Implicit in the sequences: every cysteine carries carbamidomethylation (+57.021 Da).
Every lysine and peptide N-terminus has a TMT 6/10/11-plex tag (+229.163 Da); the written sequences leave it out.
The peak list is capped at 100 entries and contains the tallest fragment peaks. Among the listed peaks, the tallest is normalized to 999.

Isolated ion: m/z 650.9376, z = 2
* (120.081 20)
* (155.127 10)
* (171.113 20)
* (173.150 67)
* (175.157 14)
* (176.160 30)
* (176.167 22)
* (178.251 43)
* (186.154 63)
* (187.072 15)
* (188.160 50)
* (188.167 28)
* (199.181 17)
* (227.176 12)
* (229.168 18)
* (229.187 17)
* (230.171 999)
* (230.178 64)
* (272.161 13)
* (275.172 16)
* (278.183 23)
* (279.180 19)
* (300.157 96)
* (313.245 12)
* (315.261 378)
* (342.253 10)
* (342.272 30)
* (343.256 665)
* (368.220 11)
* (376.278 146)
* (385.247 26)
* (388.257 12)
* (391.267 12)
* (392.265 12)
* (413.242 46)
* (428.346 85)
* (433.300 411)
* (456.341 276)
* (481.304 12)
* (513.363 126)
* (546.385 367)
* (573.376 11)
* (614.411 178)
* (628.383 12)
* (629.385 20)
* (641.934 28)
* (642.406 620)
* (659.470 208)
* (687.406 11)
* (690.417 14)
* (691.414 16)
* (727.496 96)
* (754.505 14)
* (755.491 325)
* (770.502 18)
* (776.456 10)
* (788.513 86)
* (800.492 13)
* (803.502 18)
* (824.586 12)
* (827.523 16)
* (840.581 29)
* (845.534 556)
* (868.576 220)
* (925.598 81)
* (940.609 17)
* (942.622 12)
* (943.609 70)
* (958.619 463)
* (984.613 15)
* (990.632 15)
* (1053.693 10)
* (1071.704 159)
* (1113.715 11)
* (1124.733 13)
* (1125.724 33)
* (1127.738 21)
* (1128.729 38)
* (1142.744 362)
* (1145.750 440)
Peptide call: LIGEILGK, high
Modified residues: only the fixed ones
Molecular formula: C55[13C]8H111N11[15N]2O15
Precursor mass error: +5.7 ppm
Explained intensity: 77%
Backbone bonds with an ion: 7 of 7
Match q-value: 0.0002
Protein's organism: Desulfitobacterium hafniense
Order taken from the database: none
Fragment annotation: 376.278 = y1 | 433.300 = y2 | 546.385 = y3 | 659.470 = y4 | 788.513 = y5 | 845.534 = y6 | 958.619 = y7 | 343.256 = b1 | 456.341 = b2 | 513.363 = b3 | 642.406 = b4 | 755.491 = b5 | 868.576 = b6 | 925.598 = b7 | 770.502 = y5-H2O | 827.523 = y6-H2O | 940.609 = y7-H2O | 315.261 = a1 | 428.346 = a2 | 614.411 = a4 | 727.496 = a5 | 840.581 = a6 | 641.934 = prec-H2O++ | 171.113 = int IG | 187.072 = int GE | 199.181 = int IL-CO | 227.176 = int IL | 300.157 = int IGE | 413.242 = int IGEI | 230.171 = intact tag

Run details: This sample is of Desulfitobacterium hafniense DCB-2 origin. Conditions of this sample: strain: DCB-2; material: cells; extract: OFF-Gel peptide fraction; fraction: 07. Proteolytic enzyme: trypsin. Spectra were recorded on Orbitrap Fusion Lumos using HCD fragmentation.